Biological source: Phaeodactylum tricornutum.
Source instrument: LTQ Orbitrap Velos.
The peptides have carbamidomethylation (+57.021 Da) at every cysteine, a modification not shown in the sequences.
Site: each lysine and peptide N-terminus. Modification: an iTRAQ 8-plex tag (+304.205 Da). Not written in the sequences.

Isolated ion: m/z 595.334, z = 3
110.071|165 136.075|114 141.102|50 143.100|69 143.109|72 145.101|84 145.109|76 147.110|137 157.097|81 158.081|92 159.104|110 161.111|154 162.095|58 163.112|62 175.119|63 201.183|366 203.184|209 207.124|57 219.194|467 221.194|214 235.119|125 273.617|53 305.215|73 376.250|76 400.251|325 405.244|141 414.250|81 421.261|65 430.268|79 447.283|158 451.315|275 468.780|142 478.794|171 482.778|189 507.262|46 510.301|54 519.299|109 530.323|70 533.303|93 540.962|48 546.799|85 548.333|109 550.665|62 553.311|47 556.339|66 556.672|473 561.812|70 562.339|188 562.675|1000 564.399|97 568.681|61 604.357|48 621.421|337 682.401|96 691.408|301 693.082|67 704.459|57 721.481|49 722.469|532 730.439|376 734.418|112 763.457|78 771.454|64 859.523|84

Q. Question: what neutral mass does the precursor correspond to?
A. Result 1782.980 Da; calc: (m/z − 1.00728) × 3.

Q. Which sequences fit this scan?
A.
#1 AATLS(ph)PHTGLK (prob. 98%)

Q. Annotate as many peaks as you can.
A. 562.68 [prec-H3PO4^3] | 722.47 [y4] | 730.44 [b5-H3PO4] | 621.42 [y3] | 451.32 [y1] | 482.78 [b7-H3PO4^2] | 478.79 [y6^2] | 110.07 [imm(H)] | 447.28 [b2] | 235.12 [int(PH)] | 548.33 [b3] | 564.40 [y2] | 533.30 [b8-H3PO4^2] | 859.52 [y5] | 430.27 [y5^2] | 376.25 [b1] | 305.22 [intact tag] | 561.81 [b9-H3PO4^2] | 530.32 [b3-H2O] | 421.26 [y5-H2O^2] | 704.46 [y4-H2O] | 207.12 [int(PH-CO)]

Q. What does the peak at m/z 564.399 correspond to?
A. Ion y2 is the peak at m/z 564.399: the last 2 residues (LK), charge 1+.

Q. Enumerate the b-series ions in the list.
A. b1, b2 and b3.